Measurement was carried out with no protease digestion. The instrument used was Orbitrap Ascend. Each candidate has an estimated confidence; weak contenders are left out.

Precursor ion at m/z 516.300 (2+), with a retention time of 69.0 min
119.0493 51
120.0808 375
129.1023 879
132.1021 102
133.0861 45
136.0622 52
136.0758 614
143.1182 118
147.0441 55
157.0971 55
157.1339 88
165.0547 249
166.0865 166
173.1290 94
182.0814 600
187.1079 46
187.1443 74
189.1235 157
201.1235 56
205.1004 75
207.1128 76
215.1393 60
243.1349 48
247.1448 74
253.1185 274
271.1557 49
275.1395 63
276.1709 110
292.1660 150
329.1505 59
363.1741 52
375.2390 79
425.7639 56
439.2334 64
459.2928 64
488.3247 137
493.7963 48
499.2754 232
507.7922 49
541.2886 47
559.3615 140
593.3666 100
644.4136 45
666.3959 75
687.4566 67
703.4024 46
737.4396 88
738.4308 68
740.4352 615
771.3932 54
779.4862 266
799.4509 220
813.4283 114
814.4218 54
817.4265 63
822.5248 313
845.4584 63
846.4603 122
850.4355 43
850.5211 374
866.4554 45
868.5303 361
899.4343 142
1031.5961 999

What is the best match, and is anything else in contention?
YKFKVIAY 99%

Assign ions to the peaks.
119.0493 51 ?
120.0808 375 imm F
129.1023 879 ?
132.1021 102 ?
133.0861 45 ?
136.0622 52 ?
136.0758 614 imm Y
143.1182 118 ?
147.0441 55 ?
157.0971 55 ?
157.1339 88 ?
165.0547 249 ?
166.0865 166 ?
173.1290 94 ?
182.0814 600 y1+
187.1079 46 ?
187.1443 74 ?
189.1235 157 ?
201.1235 56 ?
205.1004 75 ?
207.1128 76 ?
215.1393 60 ?
243.1349 48 ?
247.1448 74 ?
253.1185 274 y2+
271.1557 49 ?
275.1395 63 b2-NH3+
276.1709 110 ?
292.1660 150 b2+
329.1505 59 ?
363.1741 52 ?
375.2390 79 internal-FKV
425.7639 56 b7++
439.2334 64 b3+
459.2928 64 ?
488.3247 137 internal-FKVI
493.7963 48 ?
499.2754 232 ?
507.7922 49 p-NH3++
541.2886 47 ?
559.3615 140 ?
593.3666 100 y5+
644.4136 45 ?
666.3959 75 b5+
687.4566 67 ?
703.4024 46 ?
737.4396 88 ?
738.4308 68 ?
740.4352 615 y6+
771.3932 54 ?
779.4862 266 b6+
799.4509 220 ?
813.4283 114 ?
814.4218 54 ?
817.4265 63 ?
822.5248 313 a7+
845.4584 63 ?
846.4603 122 ?
850.4355 43 ?
850.5211 374 b7+
866.4554 45 ?
868.5303 361 y7+
899.4343 142 ?
1031.5961 999 p+

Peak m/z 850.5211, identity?
m/z 850.5211 is due to b7+, that is, the first 7 residues (YKFKVIA), charge 1+.

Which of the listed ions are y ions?
y1, y2, y5, y6 and y7.

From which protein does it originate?
Fibronectin type-III domain-containing protein 3A (FNDC3A, Q9Y2H6), residues 536 to 543.

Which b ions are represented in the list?
b2, b3, b5, b6 and b7.